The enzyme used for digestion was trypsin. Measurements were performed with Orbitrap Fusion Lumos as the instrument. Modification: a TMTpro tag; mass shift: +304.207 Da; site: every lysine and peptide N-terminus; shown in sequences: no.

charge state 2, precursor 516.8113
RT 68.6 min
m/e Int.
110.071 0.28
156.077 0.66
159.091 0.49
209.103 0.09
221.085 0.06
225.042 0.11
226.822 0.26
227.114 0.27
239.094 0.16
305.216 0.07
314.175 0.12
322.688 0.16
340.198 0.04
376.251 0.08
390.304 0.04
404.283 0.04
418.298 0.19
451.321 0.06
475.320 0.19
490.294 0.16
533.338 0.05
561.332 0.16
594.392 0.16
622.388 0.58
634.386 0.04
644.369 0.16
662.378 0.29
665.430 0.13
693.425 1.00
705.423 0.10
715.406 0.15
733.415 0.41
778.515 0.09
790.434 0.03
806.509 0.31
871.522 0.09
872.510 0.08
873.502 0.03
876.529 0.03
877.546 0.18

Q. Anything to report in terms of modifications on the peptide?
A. None to report.

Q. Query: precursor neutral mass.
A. That works out to 1031.608 Da: (m/z − 1.00728) × 2.

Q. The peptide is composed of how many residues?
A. Residue count: 7.

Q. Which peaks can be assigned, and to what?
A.
  156.077 y1
  227.114 y2
  340.198 y3
  418.298 b1
  475.320 b2
  622.388 b3
  693.425 b4
  806.509 b5
  877.546 b6
  209.103 y2-H2O
  390.304 a1
  594.392 a3
  665.430 a4
  778.515 a5
  110.071 immonium H
  305.216 intact tag

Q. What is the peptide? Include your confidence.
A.
#1 LGFAIAH, probability 0.99

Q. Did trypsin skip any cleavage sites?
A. Missed sites: 0.

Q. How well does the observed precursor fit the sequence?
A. The expected m/z is 516.8117, making the error -0.8 ppm.

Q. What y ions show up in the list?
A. y1, y2 and y3.